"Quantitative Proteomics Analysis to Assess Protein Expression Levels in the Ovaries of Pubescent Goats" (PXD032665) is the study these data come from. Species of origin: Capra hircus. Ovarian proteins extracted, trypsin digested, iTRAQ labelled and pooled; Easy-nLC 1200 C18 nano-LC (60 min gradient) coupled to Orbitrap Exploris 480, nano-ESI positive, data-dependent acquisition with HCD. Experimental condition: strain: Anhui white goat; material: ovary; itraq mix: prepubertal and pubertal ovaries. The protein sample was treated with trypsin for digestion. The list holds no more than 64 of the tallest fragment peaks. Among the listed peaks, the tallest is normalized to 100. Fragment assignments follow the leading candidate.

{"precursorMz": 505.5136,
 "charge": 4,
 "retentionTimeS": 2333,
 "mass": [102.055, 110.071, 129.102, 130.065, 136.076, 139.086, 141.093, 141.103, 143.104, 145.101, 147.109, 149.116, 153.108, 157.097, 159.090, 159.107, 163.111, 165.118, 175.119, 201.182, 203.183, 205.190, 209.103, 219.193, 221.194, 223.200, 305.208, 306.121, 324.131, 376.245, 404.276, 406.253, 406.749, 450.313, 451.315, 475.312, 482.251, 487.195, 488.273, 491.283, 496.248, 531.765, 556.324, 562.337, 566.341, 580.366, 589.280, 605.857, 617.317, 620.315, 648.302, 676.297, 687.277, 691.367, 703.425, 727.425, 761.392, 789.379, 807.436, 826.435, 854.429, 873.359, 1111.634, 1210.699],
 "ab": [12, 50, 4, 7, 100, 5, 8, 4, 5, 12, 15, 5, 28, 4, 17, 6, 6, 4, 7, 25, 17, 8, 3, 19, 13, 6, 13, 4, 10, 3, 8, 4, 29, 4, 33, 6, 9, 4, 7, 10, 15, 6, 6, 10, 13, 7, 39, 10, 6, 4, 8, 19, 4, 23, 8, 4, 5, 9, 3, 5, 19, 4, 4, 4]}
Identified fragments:
451.315 → y1 +K(+304.21)
566.341 → y2 +D
691.367 → b3 +(+304.21)-WAE
854.429 → b4 +Y
496.248 → b5^2 +H
531.765 → b6^2 +A
589.280 → b7^2 +D
826.435 → a4
209.103 → internal HA
324.131 → internal HAD
102.055 → imm(E)
110.071 → imm(H)
136.076 → imm(Y)
159.090 → imm(W)
305.208 → whole tag
Rank 1: (+304.21)-WAEYHADIYDK(+304.21) - 0.99
Modifications: an iTRAQ 8-plex tag on the N-terminus and an iTRAQ 8-plex tag on K11
Precursor error: -5.2 ppm
Matched intensity: 47%
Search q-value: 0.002
Protein's organism: Capra hircus
Observed mass: 2018.025 Da
Residues the ladder does not order: W1-E3, I8-Y9